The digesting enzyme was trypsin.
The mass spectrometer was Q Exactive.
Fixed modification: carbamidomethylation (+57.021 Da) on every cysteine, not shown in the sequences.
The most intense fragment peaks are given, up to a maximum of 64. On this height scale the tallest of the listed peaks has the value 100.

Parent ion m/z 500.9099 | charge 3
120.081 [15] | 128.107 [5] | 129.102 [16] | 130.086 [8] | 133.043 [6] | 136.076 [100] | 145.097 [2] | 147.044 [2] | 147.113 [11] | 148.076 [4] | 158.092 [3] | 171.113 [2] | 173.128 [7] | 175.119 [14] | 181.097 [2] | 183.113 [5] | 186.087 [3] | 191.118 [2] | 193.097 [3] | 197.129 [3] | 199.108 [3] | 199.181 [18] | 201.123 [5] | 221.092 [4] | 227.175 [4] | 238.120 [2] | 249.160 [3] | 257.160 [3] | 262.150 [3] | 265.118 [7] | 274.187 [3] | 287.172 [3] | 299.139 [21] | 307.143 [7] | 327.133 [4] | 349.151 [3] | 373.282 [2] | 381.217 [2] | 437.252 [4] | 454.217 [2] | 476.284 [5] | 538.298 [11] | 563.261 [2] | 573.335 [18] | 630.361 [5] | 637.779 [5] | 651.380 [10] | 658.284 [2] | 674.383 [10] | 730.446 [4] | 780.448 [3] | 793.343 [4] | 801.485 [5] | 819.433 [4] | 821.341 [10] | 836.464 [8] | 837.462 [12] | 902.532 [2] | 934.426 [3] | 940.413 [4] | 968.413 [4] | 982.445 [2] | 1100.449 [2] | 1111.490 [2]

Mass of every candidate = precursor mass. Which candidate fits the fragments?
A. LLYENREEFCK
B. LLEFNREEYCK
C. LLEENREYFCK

The answer is LLYENREEFCK, option A.

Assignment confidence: very strong
Fragment ions:
120.081	Imm-F
129.102	y1-H2O
130.086	y1-NH3
133.043	Imm-C(cam)
136.076	Imm-Y
147.113	y1
199.181	a2
227.175	b2
307.143	y2
454.217	y3
563.261	internal-YENR
637.779	y9^2
982.445	y7
1111.490	y8
Likely also present: VTASGNVLLK [z=2] - b2 201.123, y3 373.282, y7 730.446, y8 801.485, y9 902.532